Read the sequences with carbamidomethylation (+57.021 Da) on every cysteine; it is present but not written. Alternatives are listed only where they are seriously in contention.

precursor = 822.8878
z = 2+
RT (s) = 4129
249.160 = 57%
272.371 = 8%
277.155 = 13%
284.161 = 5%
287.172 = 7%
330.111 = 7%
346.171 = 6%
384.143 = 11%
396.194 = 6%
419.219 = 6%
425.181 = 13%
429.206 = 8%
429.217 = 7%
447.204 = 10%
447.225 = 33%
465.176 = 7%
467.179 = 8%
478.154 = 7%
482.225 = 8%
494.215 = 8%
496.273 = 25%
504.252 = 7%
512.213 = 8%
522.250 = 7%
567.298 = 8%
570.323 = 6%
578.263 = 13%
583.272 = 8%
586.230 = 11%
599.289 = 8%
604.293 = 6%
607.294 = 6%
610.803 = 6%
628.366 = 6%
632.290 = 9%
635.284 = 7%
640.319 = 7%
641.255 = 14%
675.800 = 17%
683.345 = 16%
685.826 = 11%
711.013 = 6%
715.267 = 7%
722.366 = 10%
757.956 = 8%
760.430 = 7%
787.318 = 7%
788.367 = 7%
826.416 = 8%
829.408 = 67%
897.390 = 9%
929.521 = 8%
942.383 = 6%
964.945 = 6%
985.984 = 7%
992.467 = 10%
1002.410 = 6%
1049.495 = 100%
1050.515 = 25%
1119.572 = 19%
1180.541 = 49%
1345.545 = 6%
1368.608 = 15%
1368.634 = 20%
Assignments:
* 249.160 = a2+
* 277.155 = b2+
* 346.171 = b3-H2O+
* 447.225 = b4-H2O+
* 496.273 = y4+
* 578.263 = b5-H2O+
* 632.290 = y11-H2O++
* 635.284 = b6-H2O+
* 675.800 = y12-H2O++
* 829.408 = y7+
* 992.467 = y8+
* 1049.495 = y9+
* 1180.541 = y10+
* 1368.608 = y12+
Candidates:
- YISTMGYFDASYVK (high)
Modifications: none | Elemental formula: C77H109N15O23S | Precursor error: +4.2 ppm | Intensity explained: 49% | Cleavages seen: 6 of 13 | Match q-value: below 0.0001 | Organism: Flavobacterium johnsoniae | Stretches of unproven order: Y1-I2, S3-T4, F8-A10, S11-K14

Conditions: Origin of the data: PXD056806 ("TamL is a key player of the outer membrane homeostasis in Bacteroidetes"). This one is from Flavobacterium johnsoniae. The sample: medium: CYE medium. Proteolytic enzyme: trypsin. These spectra were measured on timsTOF Pro.